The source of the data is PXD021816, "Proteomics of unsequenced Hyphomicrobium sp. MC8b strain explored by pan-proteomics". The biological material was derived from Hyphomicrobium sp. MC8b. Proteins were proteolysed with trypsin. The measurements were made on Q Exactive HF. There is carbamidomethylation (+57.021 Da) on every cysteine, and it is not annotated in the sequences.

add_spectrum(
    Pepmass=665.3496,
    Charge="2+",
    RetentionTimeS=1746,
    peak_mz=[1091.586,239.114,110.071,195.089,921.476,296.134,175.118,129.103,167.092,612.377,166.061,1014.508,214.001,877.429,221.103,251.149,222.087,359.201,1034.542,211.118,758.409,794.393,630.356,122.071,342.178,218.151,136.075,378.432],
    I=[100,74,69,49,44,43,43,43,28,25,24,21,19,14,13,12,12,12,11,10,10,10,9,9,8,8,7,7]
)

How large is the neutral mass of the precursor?
1328.685 Da, from (m/z − 1.00728) × 2.

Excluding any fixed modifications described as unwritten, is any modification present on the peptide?
No, there is none to report.

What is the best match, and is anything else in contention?
THGLYQSALPSR
Estimated confidence: 99%

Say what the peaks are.
y1 (175.118), y3 (359.201), y6 (630.356), y7 (758.409), y8 (921.476), y9 (1034.542), y10 (1091.586), b2 (239.114), b3 (296.134), y3-NH3 (342.178), b2-H2O (221.103), a2 (211.118), int. HG-CO (167.092), int. HG (195.089), H immonium (110.071), Y immonium (136.075)